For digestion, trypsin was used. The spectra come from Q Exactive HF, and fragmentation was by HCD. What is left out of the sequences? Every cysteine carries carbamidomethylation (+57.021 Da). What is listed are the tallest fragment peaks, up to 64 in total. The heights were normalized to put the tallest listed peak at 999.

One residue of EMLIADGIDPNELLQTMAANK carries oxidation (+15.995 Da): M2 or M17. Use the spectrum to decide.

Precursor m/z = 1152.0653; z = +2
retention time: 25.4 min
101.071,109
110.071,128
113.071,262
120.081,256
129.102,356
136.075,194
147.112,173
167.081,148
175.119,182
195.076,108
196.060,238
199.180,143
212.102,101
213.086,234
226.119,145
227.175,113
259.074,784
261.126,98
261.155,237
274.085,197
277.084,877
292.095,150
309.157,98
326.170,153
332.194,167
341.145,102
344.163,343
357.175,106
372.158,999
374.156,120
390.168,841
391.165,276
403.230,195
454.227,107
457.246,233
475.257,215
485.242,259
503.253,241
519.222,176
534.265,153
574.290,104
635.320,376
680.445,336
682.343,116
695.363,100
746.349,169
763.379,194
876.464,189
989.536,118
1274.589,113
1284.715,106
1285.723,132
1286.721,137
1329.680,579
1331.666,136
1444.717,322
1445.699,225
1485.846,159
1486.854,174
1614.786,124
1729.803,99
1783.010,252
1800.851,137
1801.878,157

Checked against b2 at 277.084, b3 at 390.168 and y12 at 1329.680: M2 fits, no fit for M17. M2 is the site: EM[+15.9949]LIADGIDPNELLQTMAANK.

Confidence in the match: 99%
Peaks accounted for:
Imm-Q: 101.071
y1-H2O: 129.102
y1: 147.112
internal-LI-CO: 199.180
internal-PN: 212.102
b2-CH4SO: 213.086
internal-LI: 227.175
b2-H2O: 259.074
internal-M[+15.9949]L: 261.126
y2: 261.155
b2: 277.084
b3-CH4SO: 326.170
y3: 332.194
internal-PNE: 341.145
internal-NEL: 357.175
b3-H2O: 372.158
b3: 390.168
y4: 403.230
internal-PNEL: 454.227
a4: 475.257
b4-H2O: 485.242
b4: 503.253
y5: 534.265
b5: 574.290
y6: 635.320
b7-CH4SO: 682.343
b7: 746.349
y7: 763.379
y8: 876.464
y9: 989.536
y12: 1329.680
y13: 1444.717
y15: 1614.786
y17: 1800.851